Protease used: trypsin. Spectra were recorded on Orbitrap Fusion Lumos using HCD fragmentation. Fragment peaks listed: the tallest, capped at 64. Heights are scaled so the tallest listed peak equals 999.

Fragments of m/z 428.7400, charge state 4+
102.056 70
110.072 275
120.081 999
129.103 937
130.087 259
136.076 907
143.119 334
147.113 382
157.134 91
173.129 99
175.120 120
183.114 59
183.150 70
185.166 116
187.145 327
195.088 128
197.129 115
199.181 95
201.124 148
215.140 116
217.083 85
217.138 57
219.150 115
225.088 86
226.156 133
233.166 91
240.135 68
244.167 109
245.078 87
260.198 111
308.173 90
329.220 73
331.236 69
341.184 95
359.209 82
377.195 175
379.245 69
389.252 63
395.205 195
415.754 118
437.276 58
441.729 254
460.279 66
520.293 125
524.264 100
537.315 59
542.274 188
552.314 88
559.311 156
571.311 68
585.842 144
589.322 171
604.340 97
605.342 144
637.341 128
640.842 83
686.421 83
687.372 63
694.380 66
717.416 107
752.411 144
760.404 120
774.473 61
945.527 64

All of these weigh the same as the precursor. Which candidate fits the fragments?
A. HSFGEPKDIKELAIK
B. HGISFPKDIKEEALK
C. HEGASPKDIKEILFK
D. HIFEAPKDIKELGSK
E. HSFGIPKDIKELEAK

It is B, HGISFPKDIKEEALK. Matched b and y ions: 3 for A, 16 for B, 2 for C, 2 for D and 11 for E.

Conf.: very strong
Peaks accounted for:
102.056	E immonium
110.072	H immonium
120.081	F immonium
129.103	y1-H2O+
130.087	y1-NH3+
147.113	y1+
173.129	int. IS-CO
183.114	int. IS-H2O
195.088	b2+
201.124	int. IS
226.156	int. PK
260.198	y2+
308.173	b3+
331.236	y3+
341.184	int. PKD
359.209	y6++
377.195	b4-H2O+
395.205	b4+
415.754	y7++
441.729	b8++
460.279	y4+
524.264	b5-H2O+
537.315	y9++
542.274	b5+
571.311	y5-H2O+
585.842	y10++
589.322	y5+
694.380	y12-NH3++
717.416	y6+
945.527	y8+